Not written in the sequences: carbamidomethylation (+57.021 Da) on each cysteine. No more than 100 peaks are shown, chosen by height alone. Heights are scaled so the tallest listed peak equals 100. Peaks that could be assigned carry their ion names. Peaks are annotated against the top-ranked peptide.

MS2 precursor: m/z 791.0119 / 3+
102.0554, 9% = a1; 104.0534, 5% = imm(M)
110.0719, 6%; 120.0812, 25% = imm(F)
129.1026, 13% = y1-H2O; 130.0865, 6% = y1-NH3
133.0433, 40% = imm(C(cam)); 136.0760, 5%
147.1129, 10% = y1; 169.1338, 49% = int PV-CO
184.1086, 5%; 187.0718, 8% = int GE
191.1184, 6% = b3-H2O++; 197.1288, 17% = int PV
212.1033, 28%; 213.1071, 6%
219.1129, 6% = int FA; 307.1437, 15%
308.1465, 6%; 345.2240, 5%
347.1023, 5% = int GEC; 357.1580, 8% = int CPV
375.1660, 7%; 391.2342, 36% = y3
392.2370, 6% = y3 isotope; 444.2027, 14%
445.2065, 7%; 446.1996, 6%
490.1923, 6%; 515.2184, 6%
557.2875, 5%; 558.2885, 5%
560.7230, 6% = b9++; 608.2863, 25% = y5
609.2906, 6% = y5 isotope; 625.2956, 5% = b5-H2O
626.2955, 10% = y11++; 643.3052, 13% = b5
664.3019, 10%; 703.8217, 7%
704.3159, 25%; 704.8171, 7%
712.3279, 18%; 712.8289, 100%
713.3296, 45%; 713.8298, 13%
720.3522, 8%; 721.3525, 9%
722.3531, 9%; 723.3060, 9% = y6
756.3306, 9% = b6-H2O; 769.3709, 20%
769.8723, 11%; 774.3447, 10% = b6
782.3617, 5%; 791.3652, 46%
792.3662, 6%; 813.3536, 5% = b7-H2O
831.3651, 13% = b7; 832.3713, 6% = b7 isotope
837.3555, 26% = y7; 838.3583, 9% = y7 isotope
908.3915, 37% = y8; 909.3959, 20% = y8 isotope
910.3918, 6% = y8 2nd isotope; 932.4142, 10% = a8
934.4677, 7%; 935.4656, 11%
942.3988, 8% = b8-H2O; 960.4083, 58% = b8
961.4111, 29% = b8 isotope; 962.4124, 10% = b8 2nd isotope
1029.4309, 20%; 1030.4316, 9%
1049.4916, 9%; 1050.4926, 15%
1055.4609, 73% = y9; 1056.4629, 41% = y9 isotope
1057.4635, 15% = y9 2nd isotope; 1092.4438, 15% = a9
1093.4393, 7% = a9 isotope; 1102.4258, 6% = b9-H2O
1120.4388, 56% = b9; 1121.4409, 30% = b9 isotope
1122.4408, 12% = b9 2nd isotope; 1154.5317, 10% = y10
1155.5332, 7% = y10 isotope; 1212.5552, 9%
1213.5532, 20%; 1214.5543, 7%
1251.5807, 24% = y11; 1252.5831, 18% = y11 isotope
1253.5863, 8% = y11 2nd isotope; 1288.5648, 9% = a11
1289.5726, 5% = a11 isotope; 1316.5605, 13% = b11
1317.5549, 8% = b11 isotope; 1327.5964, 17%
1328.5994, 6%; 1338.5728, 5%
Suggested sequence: ELREDMGECPVFANDGCPFK
Reliability: 99%
PTMs: only the fixed ones; Molecular formula: C100H151N27O34S3; Calculated monoisotopic mass: 2370.0079 Da; Precursor mass error: +2.5 ppm; Neutral mass: 2370.014 Da

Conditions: The biological source of the sample is Actinia fragacea. Recorded for this sample: extract: SDT buffer protein extract, trypsin digest. The protease here was trypsin. Data were collected with HCD fragmentation on Q Exactive HF.